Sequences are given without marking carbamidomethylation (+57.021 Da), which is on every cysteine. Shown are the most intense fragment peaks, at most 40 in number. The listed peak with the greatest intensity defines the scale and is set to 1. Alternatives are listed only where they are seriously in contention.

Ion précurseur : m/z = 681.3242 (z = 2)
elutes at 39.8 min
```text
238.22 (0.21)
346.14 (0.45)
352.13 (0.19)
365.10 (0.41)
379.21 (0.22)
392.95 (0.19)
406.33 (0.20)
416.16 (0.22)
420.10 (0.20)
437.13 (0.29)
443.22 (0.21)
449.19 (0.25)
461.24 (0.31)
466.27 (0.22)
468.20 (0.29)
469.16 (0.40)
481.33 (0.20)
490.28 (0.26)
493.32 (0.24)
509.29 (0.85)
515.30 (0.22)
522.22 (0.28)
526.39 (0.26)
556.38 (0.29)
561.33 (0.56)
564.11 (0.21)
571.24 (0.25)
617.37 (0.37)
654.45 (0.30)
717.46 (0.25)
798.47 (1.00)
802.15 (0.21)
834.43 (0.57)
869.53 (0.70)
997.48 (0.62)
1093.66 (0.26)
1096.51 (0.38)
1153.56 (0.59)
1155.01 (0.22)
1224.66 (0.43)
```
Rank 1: HAGVYASDAE[Methyl]AEK - 0.45; else HAGVYASDAEAE[Methyl]K - 0.45
Marked peaks under the best match: a3 at 238.22, b4 at 365.10, y4 at 490.28, y5 at 561.33, y8 at 834.43, y9 at 997.48, y10 at 1096.51, y11 at 1153.56, y12 at 1224.66

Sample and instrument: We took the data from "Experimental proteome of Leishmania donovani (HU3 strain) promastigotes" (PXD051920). The sample was sourced from Leishmania donovani. Recorded for this sample: strain: HU3; material: promastigote cells; time: mid-logarithmic growth phase; medium: RPMI with 10% fetal bovine serum and hemin. For digestion, trypsin was used. The instrument in this experiment was LTQ Orbitrap Velos. The fragment scans are low resolution (about ±0.5 m/z).